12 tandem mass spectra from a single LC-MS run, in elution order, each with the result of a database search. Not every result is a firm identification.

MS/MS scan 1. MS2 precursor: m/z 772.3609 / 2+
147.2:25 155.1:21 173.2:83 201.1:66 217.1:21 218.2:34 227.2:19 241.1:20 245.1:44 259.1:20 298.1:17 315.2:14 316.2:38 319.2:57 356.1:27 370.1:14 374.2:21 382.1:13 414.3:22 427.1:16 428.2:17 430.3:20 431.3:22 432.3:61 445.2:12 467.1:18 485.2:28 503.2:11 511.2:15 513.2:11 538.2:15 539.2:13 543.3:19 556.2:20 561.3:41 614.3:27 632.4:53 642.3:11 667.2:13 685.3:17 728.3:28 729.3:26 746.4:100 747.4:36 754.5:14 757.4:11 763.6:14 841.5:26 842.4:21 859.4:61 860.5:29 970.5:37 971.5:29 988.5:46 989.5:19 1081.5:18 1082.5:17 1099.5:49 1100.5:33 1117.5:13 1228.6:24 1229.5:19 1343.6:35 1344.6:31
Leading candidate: AEDEE[Dehydrated]EINAELTAK
Chance of being right: 85%
PTMs: dehydration on E5; Mass error: +1.5 ppm
Annotation:
147.2 25 y1
155.1 21 ?
173.2 83 a2
201.1 66 b2
217.1 21 ?
218.2 34 y2
227.2 19 ?
241.1 20 ?
245.1 44 ?
259.1 20 ?
298.1 17 b3-18
315.2 14 ?
316.2 38 b3
319.2 57 y3
356.1 27 ?
370.1 14 ?
374.2 21 ?
382.1 13 ?
414.3 22 y4-18
427.1 16 b4-18
428.2 17 b4-17
430.3 20 y8^2
431.3 22 ?
432.3 61 y4
445.2 12 b4
467.1 18 ?
485.2 28 ?
503.2 11 ?
511.2 15 ?
513.2 11 ?
538.2 15 b5-18
539.2 13 ?
543.3 19 y5-18
556.2 20 b5
561.3 41 y5
614.3 27 ?
632.4 53 y6
642.3 11 ?
667.2 13 b6-18
685.3 17 b6
728.3 28 ?
729.3 26 ?
746.4 100 y7
747.4 36 y7 13C
754.5 14 ?
757.4 11 ?
763.6 14 p-18^2
841.5 26 y8-18
842.4 21 ?
859.4 61 y8
860.5 29 y8 13C
970.5 37 ?
971.5 29 ?
988.5 46 y9
989.5 19 y9 13C
1081.5 18 y10-18
1082.5 17 ?
1099.5 49 y10
1100.5 33 y10 13C
1117.5 13 ?
1228.6 24 y11
1229.5 19 y11 13C
1343.6 35 y12
1344.6 31 y12 13C

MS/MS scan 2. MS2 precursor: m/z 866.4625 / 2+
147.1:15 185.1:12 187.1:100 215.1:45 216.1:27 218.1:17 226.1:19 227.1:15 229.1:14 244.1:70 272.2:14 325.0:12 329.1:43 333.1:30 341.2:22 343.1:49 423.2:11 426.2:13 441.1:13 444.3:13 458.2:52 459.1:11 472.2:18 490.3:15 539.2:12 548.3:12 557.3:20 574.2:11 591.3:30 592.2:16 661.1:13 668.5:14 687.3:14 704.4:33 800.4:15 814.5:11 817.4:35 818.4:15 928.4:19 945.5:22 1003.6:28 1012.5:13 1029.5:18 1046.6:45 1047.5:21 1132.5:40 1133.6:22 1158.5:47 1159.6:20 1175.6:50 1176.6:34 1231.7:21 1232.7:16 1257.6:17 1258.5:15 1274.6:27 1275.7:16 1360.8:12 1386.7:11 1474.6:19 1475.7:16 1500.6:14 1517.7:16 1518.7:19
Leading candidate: TINEVETQILTR[Deamidated]DAK
Chance of being right: 90%
PTMs: citrullination on R12; Mass error: +3.1 ppm; Protein: Alpha-actinin-2 (ACTN2, P35609)
Annotation:
147.1 15 y1
185.1 12 ?
187.1 100 a2
215.1 45 b2
216.1 27 ?
218.1 17 y2
226.1 19 ?
227.1 15 ?
229.1 14 ?
244.1 70 ?
272.2 14 ?
325.0 12 ?
329.1 43 b3
333.1 30 y3
341.2 22 ?
343.1 49 ?
423.2 11 ?
426.2 13 ?
441.1 13 b4-17
444.3 13 ?
458.2 52 b4
459.1 11 b4 13C
472.2 18 y4-18
490.3 15 y4
539.2 12 b5-18
548.3 12 ?
557.3 20 b5
574.2 11 y5-17
591.3 30 y5
592.2 16 ?
661.1 13 ?
668.5 14 ?
687.3 14 y6-17
704.4 33 y6
800.4 15 ?
814.5 11 ?
817.4 35 y7
818.4 15 y7 13C
928.4 19 y8-17
945.5 22 y8
1003.6 28 ?
1012.5 13 ?
1029.5 18 y9-17
1046.6 45 y9
1047.5 21 y9 13C
1132.5 40 ?
1133.6 22 ?
1158.5 47 y10-17
1159.6 20 y10-17 13C
1175.6 50 y10
1176.6 34 y10 13C
1231.7 21 ?
1232.7 16 ?
1257.6 17 y11-17
1258.5 15 y11-17 13C
1274.6 27 y11
1275.7 16 y11 13C
1360.8 12 ?
1386.7 11 y12-17
1474.6 19 ?
1475.7 16 ?
1500.6 14 ?
1517.7 16 y13
1518.7 19 ?

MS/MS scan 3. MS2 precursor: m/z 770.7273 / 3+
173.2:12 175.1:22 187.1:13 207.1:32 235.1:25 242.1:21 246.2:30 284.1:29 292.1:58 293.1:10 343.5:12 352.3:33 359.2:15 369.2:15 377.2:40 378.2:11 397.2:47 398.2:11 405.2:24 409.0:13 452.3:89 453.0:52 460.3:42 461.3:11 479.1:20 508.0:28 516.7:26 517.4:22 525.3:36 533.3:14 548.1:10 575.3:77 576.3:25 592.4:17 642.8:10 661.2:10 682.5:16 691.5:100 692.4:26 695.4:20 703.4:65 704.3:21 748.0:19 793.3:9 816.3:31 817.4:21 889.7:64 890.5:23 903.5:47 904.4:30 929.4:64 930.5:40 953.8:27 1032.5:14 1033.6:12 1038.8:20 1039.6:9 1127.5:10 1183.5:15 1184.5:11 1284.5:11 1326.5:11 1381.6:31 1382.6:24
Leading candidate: YAGLKPGELPTC[Trioxidation]ESLKDTIAR
Chance of being right: 90%
PTMs: trioxidation on C12; Mass error: +1.2 ppm; Protein: Phosphoglycerate mutase 2 (PGAM2, P15259)
Annotation:
173.2 12 ?
175.1 22 y1
187.1 13 ?
207.1 32 a2
235.1 25 b2
242.1 21 ?
246.2 30 y2
284.1 29 ?
292.1 58 b3
293.1 10 ?
343.5 12 ?
352.3 33 y6^2
359.2 15 y3
369.2 15 ?
377.2 40 ?
378.2 11 ?
397.2 47 ?
398.2 11 ?
405.2 24 b4
409.0 13 ?
452.3 89 y8^2
453.0 52 ?
460.3 42 y4
461.3 11 y4 13C
479.1 20 ?
508.0 28 ?
516.7 26 y9^2
517.4 22 ?
525.3 36 ?
533.3 14 b5
548.1 10 ?
575.3 77 y5
576.3 25 y5 13C
592.4 17 y10^2
642.8 10 y11^2
661.2 10 ?
682.5 16 y12-18^2
691.5 100 y12^2
692.4 26 ?
695.4 20 b13-18^2
703.4 65 y6
704.3 21 ?
748.0 19 y13^2 or b14^2
793.3 9 ?
816.3 31 b8 or y7
817.4 21 ?
889.7 64 y16^2
890.5 23 ?
903.5 47 y8
904.4 30 y8 13C
929.4 64 b9
930.5 40 b9 13C
953.8 27 y17^2
1032.5 14 y9
1033.6 12 ?
1038.8 20 y19^2
1039.6 9 ?
1127.5 10 b11
1183.5 15 y10
1184.5 11 y10 13C
1284.5 11 y11
1326.5 11 ?
1381.6 31 y12
1382.6 24 y12 13C

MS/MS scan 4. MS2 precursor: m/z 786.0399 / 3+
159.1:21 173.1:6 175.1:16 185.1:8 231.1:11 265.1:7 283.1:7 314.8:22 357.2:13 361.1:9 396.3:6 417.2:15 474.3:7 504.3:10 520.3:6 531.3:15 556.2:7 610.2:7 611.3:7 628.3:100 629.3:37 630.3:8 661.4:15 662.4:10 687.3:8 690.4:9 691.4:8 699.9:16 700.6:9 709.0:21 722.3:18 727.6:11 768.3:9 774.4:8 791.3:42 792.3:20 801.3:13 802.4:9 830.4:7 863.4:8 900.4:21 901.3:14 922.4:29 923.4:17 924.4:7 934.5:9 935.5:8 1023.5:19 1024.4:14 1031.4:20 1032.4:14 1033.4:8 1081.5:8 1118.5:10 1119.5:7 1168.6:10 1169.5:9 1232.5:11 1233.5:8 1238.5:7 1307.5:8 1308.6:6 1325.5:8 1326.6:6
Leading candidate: no confident match

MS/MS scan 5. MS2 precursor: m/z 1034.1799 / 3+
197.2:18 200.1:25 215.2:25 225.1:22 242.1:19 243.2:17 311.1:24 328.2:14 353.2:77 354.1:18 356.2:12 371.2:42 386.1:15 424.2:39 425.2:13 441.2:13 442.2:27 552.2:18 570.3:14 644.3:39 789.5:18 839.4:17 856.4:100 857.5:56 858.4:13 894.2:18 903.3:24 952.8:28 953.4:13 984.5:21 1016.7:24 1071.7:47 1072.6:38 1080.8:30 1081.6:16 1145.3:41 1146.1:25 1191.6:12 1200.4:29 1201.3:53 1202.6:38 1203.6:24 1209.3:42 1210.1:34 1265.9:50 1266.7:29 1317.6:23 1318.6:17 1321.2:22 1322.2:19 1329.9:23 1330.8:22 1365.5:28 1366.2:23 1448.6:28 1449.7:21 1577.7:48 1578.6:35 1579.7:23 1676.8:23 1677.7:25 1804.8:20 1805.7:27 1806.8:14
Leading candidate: ELQAQLQ[Deamidated]EQQVQVEMDMSKPDLTAALR
Chance of being right: 25%
Other possibilities: ELQAQLQEQQVQ[Deamidated]VEMDMSKPDLTAALR (25%); ELQAQLQEQ[Deamidated]QVQVEMDMSKPDLTAALR (25%); ELQAQLQEQQ[Deamidated]VQVEMDMSKPDLTAALR (15%)
The doubt is over which residue is modified.
Protein: Desmin (DES, P17661)
Annotation, assuming the first:
197.2 18 ?
200.1 25 ?
215.2 25 a2
225.1 22 b2-18
242.1 19 ?
243.2 17 ?
311.1 24 ?
328.2 14 ?
353.2 77 b3-18
354.1 18 ?
356.2 12 ?
371.2 42 b3
386.1 15 ?
424.2 39 b4-18
425.2 13 b4-18 13C
441.2 13 ?
442.2 27 b4
552.2 18 b5-18
570.3 14 b5
644.3 39 y6
789.5 18 y14^2
839.4 17 y8-17 or y15^2
856.4 100 y8
857.5 56 y8 13C
858.4 13 ?
894.2 18 ?
903.3 24 y16^2
952.8 28 y17^2
953.4 13 y25^3
984.5 21 y9
1016.7 24 y18^2
1071.7 47 y10
1072.6 38 y10 13C
1080.8 30 y19^2
1081.6 16 ?
1145.3 41 y20^2
1146.1 25 ?
1191.6 12 ?
1200.4 29 ?
1201.3 53 ?
1202.6 38 y11
1203.6 24 y11 13C
1209.3 42 y21^2
1210.1 34 ?
1265.9 50 y22^2
1266.7 29 ?
1317.6 23 y12
1318.6 17 y12 13C
1321.2 22 y23-18^2
1322.2 19 ?
1329.9 23 ?
1330.8 22 ?
1365.5 28 y24^2
1366.2 23 ?
1448.6 28 y13
1449.7 21 y13 13C
1577.7 48 y14
1578.6 35 y14 13C
1579.7 23 ?
1676.8 23 y15
1677.7 25 y15 13C
1804.8 20 y16
1805.7 27 ?
1806.8 14 ?

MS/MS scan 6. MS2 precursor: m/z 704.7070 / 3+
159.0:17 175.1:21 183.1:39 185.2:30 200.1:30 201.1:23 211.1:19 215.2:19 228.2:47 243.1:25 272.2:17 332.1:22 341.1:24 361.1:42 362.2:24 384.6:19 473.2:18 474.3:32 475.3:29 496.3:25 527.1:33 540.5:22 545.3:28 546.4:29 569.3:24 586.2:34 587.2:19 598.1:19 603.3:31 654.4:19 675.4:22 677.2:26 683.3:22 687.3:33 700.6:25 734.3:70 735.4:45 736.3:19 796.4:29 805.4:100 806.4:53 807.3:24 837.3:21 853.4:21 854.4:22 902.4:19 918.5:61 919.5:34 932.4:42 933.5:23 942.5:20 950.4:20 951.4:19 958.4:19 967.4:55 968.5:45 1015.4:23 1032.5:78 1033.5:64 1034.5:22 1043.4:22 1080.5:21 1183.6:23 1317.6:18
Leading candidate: LNKDDPIGNINLAMEIAE[Methyl]K
Chance of being right: 80%
Other possibilities: LNKDDPIGNINLAMEIAEK[Methyl] (10%)
The doubt is over which residue is modified.
Protein: Alpha-actinin-2 (ACTN2, P35609)
Annotation, assuming the first:
159.0 17 ?
175.1 21 ?
183.1 39 ?
185.2 30 ?
200.1 30 a2
201.1 23 ?
211.1 19 b2-17
215.2 19 ?
228.2 47 b2
243.1 25 ?
272.2 17 y2-18
332.1 22 ?
341.1 24 ?
361.1 42 y3
362.2 24 ?
384.6 19 ?
473.2 18 ?
474.3 32 y4
475.3 29 ?
496.3 25 ?
527.1 33 ?
540.5 22 ?
545.3 28 ?
546.4 29 ?
569.3 24 b5-17
586.2 34 b5
587.2 19 ?
598.1 19 b11^2
603.3 31 y5
654.4 19 b12^2
675.4 22 ?
677.2 26 ?
683.3 22 b6
687.3 33 ?
700.6 25 ?
734.3 70 y6
735.4 45 ?
736.3 19 ?
796.4 29 b7
805.4 100 y7
806.4 53 y7 13C
807.3 24 ?
837.3 21 ?
853.4 21 b8
854.4 22 ?
902.4 19 ?
918.5 61 y8
919.5 34 y8 13C
932.4 42 ?
933.5 23 ?
942.5 20 ?
950.4 20 b9-17
951.4 19 ?
958.4 19 ?
967.4 55 b9
968.5 45 ?
1015.4 23 ?
1032.5 78 y9
1033.5 64 y9 13C
1034.5 22 ?
1043.4 22 ?
1080.5 21 b10
1183.6 23 ?
1317.6 18 ?

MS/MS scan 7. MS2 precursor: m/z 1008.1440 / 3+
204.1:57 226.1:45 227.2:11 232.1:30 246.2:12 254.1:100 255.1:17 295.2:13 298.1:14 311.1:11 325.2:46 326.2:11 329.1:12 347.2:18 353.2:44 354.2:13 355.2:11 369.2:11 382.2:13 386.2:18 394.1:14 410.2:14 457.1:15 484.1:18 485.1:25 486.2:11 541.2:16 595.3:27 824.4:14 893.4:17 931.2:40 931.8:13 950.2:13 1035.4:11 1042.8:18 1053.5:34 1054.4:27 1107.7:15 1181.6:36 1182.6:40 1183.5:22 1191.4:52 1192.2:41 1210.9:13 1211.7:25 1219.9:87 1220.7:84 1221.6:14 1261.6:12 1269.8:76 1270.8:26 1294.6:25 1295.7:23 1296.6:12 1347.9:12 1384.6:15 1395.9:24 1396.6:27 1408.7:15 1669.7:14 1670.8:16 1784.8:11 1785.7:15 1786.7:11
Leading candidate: C[Carbamidomethyl]APGVVGPAEADIDFDIIKN[Deamidated]DNDTFTVK
Chance of being right: 75%
Annotation:
204.1 57 a2
226.1 45 ?
227.2 11 ?
232.1 30 b2
246.2 12 y2
254.1 100 ?
255.1 17 ?
295.2 13 ?
298.1 14 y5^2
311.1 11 b3-18
325.2 46 ?
326.2 11 ?
329.1 12 b3
347.2 18 y3
353.2 44 ?
354.2 13 ?
355.2 11 ?
369.2 11 ?
382.2 13 ?
386.2 18 b4
394.1 14 ?
410.2 14 ?
457.1 15 ?
484.1 18 ?
485.1 25 b5
486.2 11 ?
541.2 16 ?
595.3 27 y5
824.4 14 y7
893.4 17 y15^2
931.2 40 y26^3
931.8 13 ?
950.2 13 y16^2
1035.4 11 ?
1042.8 18 b20^2 or y18^2
1053.5 34 ?
1054.4 27 y9
1107.7 15 y19^2
1181.6 36 ?
1182.6 40 y10
1183.5 22 y10 13C
1191.4 52 y21^2
1192.2 41 ?
1210.9 13 ?
1211.7 25 ?
1219.9 87 y22^2
1220.7 84 ?
1221.6 14 ?
1261.6 12 ?
1269.8 76 y23^2
1270.8 26 ?
1294.6 25 ?
1295.7 23 y11
1296.6 12 y11 13C
1347.9 12 y25^2
1384.6 15 ?
1395.9 24 ?
1396.6 27 y26^2
1408.7 15 y12
1669.7 14 ?
1670.8 16 y14
1784.8 11 ?
1785.7 15 y15
1786.7 11 y15 13C

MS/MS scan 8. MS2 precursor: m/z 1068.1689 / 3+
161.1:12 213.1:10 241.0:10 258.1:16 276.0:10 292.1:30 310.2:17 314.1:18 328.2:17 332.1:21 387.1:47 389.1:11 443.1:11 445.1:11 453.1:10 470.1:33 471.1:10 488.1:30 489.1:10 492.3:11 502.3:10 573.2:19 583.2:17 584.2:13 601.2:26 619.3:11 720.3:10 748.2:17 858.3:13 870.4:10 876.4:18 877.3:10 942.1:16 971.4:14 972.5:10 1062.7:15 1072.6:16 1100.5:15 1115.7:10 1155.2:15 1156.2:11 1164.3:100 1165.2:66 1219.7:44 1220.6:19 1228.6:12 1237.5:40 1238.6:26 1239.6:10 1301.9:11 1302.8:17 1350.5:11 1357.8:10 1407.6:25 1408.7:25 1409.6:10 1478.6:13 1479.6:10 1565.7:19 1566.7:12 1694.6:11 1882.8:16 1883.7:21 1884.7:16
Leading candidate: unassigned

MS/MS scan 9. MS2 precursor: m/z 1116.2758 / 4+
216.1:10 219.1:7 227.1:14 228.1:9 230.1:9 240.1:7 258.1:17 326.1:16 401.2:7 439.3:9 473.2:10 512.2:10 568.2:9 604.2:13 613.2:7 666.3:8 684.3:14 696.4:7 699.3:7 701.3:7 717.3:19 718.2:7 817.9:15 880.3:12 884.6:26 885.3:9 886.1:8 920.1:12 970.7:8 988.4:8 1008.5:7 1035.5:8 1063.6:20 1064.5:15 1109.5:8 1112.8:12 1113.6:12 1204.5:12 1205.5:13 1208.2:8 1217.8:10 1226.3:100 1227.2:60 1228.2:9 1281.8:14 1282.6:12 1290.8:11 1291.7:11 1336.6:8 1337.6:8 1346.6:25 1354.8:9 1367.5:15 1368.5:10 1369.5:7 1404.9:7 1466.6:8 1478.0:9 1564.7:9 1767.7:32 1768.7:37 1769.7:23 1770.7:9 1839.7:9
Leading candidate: unidentified

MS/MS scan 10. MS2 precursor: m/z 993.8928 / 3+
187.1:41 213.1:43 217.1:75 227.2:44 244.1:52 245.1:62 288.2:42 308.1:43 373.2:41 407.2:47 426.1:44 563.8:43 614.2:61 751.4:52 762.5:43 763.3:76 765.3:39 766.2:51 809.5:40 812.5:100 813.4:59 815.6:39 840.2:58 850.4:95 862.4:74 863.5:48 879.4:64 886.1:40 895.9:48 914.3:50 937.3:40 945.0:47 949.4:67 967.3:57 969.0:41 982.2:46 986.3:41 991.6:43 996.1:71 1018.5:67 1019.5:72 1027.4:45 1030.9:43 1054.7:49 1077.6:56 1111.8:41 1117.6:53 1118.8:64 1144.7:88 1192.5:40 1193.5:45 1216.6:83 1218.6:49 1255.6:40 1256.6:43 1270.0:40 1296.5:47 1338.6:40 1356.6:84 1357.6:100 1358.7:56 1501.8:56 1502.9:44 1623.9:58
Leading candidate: REEVEAVTIVETPPLVVVGVVGYVATPR selected as M+1
Chance of being right: 90%
PTMs: none; Protein: Ribosomal protein uL3-like (RPL3L, Q92901)
Annotation:
187.1 41 ?
213.1 43 ?
217.1 75 ?
227.2 44 ?
244.1 52 ?
245.1 62 ?
288.2 42 ?
308.1 43 ?
373.2 41 y3
407.2 47 b7^2
426.1 44 ?
563.8 43 b10^2
614.2 61 ?
751.4 52 ?
762.5 43 ?
763.3 76 y7
765.3 39 ?
766.2 51 ?
809.5 40 ?
812.5 100 ?
813.4 59 ?
815.6 39 ?
840.2 58 ?
850.4 95 ?
862.4 74 y8
863.5 48 y8 13C
879.4 64 ?
886.1 40 ?
895.9 48 ?
914.3 50 ?
937.3 40 ?
945.0 47 ?
949.4 67 ?
967.3 57 ?
969.0 41 ?
982.2 46 ?
986.3 41 ?
991.6 43 ?
996.1 71 ?
1018.5 67 y10
1019.5 72 ?
1027.4 45 b9
1030.9 43 ?
1054.7 49 ?
1077.6 56 ?
1111.8 41 ?
1117.6 53 y11
1118.8 64 ?
1144.7 88 ?
1192.5 40 ?
1193.5 45 ?
1216.6 83 y12
1218.6 49 b23^2
1255.6 40 b11
1256.6 43 ?
1270.0 40 ?
1296.5 47 ?
1338.6 40 ?
1356.6 84 b12
1357.6 100 ?
1358.7 56 ?
1501.8 56 ?
1502.9 44 ?
1623.9 58 ?

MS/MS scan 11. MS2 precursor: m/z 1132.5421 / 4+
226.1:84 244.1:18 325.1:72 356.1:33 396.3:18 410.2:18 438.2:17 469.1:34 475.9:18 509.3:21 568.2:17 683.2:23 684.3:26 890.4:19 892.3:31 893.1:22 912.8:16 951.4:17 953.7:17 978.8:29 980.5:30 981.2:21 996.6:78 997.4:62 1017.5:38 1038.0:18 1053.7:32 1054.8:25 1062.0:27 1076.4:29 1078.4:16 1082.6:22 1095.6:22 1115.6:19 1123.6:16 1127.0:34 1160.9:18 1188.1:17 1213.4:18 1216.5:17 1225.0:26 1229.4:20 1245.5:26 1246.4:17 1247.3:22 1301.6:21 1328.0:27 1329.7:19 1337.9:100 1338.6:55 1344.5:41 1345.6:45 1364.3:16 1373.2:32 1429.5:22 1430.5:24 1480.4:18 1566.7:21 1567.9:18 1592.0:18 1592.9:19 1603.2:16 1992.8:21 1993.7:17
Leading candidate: EAMQQ[Deamidated]ADDWLGVPQVIAPEEIVDPNVDEHSVMTYLSQFPK
Chance of being right: 35%
Other possibilities: EAMQ[Deamidated]QADDWLGVPQVIAPEEIVDPNVDEHSVMTYLSQFPK (30%); EAMQQADDWLGVPQVIAPEEIVDPNVDEHSVMTYLSQ[Deamidated]FPK (10%)
The doubt is over which residue is modified.
Annotation, assuming the first:
226.1 84 y2-18
244.1 18 y2
325.1 72 ?
356.1 33 ?
396.3 18 ?
410.2 18 ?
438.2 17 ?
469.1 34 ?
475.9 18 ?
509.3 21 ?
568.2 17 ?
683.2 23 ?
684.3 26 ?
890.4 19 b8
892.3 31 y23^3
893.1 22 ?
912.8 16 ?
951.4 17 ?
953.7 17 y25^3
978.8 29 ?
980.5 30 ?
981.2 21 ?
996.6 78 y17^2
997.4 62 ?
1017.5 38 ?
1038.0 18 ?
1053.7 32 ?
1054.8 25 ?
1062.0 27 ?
1076.4 29 b9
1078.4 16 ?
1082.6 22 ?
1095.6 22 ?
1115.6 19 ?
1123.6 16 ?
1127.0 34 ?
1160.9 18 ?
1188.1 17 ?
1213.4 18 y10 or y32^3
1216.5 17 ?
1225.0 26 y21^2
1229.4 20 b11-17
1245.5 26 ?
1246.4 17 ?
1247.3 22 ?
1301.6 21 ?
1328.0 27 ?
1329.7 19 ?
1337.9 100 y23^2
1338.6 55 ?
1344.5 41 ?
1345.6 45 b12
1364.3 16 y24-18^2
1373.2 32 y24^2
1429.5 22 y25^2
1430.5 24 ?
1480.4 18 ?
1566.7 21 y13
1567.9 18 ?
1592.0 18 y28^2
1592.9 19 ?
1603.2 16 ?
1992.8 21 ?
1993.7 17 ?

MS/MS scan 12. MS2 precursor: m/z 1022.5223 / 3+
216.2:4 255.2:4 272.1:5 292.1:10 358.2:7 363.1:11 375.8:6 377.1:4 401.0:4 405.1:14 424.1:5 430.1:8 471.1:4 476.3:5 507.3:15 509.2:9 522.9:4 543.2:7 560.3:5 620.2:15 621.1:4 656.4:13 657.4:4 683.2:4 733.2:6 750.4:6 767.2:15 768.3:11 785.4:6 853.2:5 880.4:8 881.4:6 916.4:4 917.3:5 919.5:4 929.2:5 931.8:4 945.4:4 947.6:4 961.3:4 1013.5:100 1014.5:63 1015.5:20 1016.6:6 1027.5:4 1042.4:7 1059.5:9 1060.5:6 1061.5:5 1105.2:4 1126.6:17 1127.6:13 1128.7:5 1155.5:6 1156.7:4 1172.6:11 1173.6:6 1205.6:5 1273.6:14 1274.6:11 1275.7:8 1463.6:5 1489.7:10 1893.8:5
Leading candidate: YQALGAELNVLPFC[Carbamidomethyl]SQ[Deamidated]FIPMEIISAPR
Chance of being right: 80%
Other possibilities: YQALGAELN[Deamidated]VLPFC[Carbamidomethyl]SQFIPMEIISAPR (15%)
The doubt is over which residue is modified.
Protein: Cytosolic 10-formyltetrahydrofolate dehydrogenase (ALDH1L1, O75891)
Annotation, assuming the first:
216.2 4 ?
255.2 4 y2-17
272.1 5 ?
292.1 10 b2
358.2 7 ?
363.1 11 b3
375.8 6 ?
377.1 4 ?
401.0 4 ?
405.1 14 ?
424.1 5 ?
430.1 8 y4
471.1 4 ?
476.3 5 b4
507.3 15 y9^2
509.2 9 ?
522.9 4 ?
543.2 7 y5
560.3 5 ?
620.2 15 ?
621.1 4 ?
656.4 13 y6
657.4 4 y6 13C
683.2 4 ?
733.2 6 b7
750.4 6 ?
767.2 15 ?
768.3 11 ?
785.4 6 y7
853.2 5 ?
880.4 8 ?
881.4 6 ?
916.4 4 y8
917.3 5 ?
919.5 4 ?
929.2 5 ?
931.8 4 ?
945.4 4 ?
947.6 4 y16^2
961.3 4 ?
1013.5 100 y9
1014.5 63 y9 13C
1015.5 20 ?
1016.6 6 ?
1027.5 4 ?
1042.4 7 b10-17
1059.5 9 b10
1060.5 6 b10 13C
1061.5 5 ?
1105.2 4 ?
1126.6 17 y10
1127.6 13 y10 13C
1128.7 5 ?
1155.5 6 b11-17
1156.7 4 b11-17 13C
1172.6 11 b11
1173.6 6 b11 13C
1205.6 5 b21^2
1273.6 14 y11
1274.6 11 y11 13C
1275.7 8 ?
1463.6 5 ?
1489.7 10 y13
1893.8 5 y16

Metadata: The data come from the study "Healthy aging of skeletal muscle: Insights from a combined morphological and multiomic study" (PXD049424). Material from Homo sapiens was analysed. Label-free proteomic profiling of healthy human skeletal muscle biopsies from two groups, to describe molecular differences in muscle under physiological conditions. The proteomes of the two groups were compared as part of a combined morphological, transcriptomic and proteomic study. Sample conditions: material: skeletal muscle biopsy; clinical group: healthy (no neuromuscular disorder); extract: whole tissue protein lysate, tryptic digest. Digestion protease: trypsin. Instrument: Orbitrap Fusion Lumos; fragmentation: HCD. MS2 resolution: low (0.5 m/z tolerance).